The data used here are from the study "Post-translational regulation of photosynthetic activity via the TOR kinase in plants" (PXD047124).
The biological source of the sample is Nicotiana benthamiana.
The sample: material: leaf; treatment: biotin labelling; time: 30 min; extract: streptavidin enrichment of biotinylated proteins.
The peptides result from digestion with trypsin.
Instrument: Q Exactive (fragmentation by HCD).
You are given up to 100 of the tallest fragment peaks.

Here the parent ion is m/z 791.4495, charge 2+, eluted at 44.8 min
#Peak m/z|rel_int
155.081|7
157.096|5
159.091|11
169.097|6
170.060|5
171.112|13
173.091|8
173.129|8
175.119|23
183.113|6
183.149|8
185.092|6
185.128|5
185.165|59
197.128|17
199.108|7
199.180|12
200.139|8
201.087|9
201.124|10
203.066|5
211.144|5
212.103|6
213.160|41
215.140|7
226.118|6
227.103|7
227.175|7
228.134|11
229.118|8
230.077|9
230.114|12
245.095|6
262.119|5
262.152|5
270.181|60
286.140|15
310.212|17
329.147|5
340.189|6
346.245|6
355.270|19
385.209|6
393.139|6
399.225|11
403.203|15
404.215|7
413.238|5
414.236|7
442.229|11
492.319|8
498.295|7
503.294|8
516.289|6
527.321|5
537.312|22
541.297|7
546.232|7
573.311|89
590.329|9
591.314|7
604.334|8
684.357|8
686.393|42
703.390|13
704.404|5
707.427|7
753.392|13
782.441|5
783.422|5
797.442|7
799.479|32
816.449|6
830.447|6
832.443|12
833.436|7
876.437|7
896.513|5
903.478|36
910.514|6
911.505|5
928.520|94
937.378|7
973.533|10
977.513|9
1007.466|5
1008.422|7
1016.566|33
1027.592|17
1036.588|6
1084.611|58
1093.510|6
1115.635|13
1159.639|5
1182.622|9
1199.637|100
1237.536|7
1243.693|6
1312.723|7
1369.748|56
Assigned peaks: y1 +R (175.119); y3 +NN (403.203); y4 +I (516.289); y5 +G (573.311); y6 +I (686.393); y7 +L (799.479); y8 +E (928.520); y9 +V (1027.592); y10 +G (1084.611); y11 +D (1199.637); y12 +I (1312.723); y13 +G (1369.748); b2 +VL (213.160); b3 +G (270.181); b5 +ID (498.295); b8 +GVE (783.422); b9 +L (896.513); y8-18 (910.514); y11-17 (1182.622); y11-18^2 (591.314); a2 (185.165); precursor-18^2 (782.441); internal-GV (157.096); internal-LG (171.112); internal-LI-28 (199.180); internal-IN-28 (200.139); internal-ID-28 (201.124); internal-LI (227.175); internal-IN (228.134); internal-ID (229.118); internal-GID (286.140); internal-IDGV (385.209); internal-LGID (399.225); internal-ELIG (413.238)
Top candidate: VLGIDGVELIGINNR
ID confidence: confident
Alternatives: none in contention
PTMs: none; Elemental formula: C69H120N20O22; Calculated monoisotopic mass: 1580.8886 Da; Intensity explained: 59%; Neutral mass: 1580.884 Da; Residues whose order the peaks leave open: V1-L2